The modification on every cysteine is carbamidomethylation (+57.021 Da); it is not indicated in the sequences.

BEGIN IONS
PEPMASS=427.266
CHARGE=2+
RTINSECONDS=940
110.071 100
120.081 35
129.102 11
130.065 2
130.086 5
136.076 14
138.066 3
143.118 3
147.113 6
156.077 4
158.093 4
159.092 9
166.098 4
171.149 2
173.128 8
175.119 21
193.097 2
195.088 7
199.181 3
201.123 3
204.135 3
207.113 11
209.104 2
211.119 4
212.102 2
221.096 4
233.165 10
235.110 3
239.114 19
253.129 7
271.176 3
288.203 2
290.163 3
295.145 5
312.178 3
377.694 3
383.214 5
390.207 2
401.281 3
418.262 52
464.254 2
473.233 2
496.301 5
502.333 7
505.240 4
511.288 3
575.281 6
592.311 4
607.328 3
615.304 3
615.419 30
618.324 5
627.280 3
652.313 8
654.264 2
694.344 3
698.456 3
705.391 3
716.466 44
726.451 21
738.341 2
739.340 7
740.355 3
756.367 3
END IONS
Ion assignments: imm(H) (110.071), y1-NH3 (158.093), y1 (175.119), a2 (211.119), b2 (239.114), y2-NH3 (271.176), y2 (288.203), parent-H2O^2 (418.262), y4 (502.333), y5 (615.419), y6-H2O (698.456), y6 (716.466)
ID: HTLTILR [confident]
Molecular formula: C38H68N12O10
Backbone bonds with an ion: 5 of 6
Residues the ladder does not order: T4-I5

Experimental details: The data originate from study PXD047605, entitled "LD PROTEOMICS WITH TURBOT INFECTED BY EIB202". Source organism: Scophthalmus maximus. The sample: material: liver lipid droplets; time: 48 hours post-injection; treatment: PBS injection (control). Digestion protease: trypsin. Acquired on Q Exactive HF with HCD.